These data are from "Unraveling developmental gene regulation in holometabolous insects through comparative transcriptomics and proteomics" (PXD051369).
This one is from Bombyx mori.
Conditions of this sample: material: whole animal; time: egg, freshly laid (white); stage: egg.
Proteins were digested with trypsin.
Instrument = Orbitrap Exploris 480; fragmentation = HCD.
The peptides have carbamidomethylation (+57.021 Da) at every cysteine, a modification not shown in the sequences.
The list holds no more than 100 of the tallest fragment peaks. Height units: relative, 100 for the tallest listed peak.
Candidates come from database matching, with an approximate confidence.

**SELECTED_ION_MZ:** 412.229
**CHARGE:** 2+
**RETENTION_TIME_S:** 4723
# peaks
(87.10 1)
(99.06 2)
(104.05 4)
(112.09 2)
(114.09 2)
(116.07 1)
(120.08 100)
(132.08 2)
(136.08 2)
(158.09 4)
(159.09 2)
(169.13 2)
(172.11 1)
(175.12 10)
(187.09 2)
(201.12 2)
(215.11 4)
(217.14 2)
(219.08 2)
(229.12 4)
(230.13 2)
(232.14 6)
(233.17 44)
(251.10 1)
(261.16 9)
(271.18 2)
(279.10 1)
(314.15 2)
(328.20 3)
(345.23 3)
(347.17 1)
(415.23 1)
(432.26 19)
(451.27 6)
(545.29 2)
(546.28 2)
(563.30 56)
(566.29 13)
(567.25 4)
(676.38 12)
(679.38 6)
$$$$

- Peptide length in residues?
  Peptide length = 7 residues.

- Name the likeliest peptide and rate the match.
  FLMSLGR [confident, 99%]

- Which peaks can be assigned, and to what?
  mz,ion
120.08,imm(F)
563.30,y5
233.17,a2
432.26,y4
676.38,y6
175.12,y1
261.16,b2
232.14,y2
215.11,y2-NH3
104.05,imm(M)
158.09,y1-NH3
345.23,y3
328.20,y3-NH3
545.29,y5-H2O
546.28,y5-NH3
219.08,internal MS
112.09,imm(R-NH3)
201.12,internal SL
415.23,y4-NH3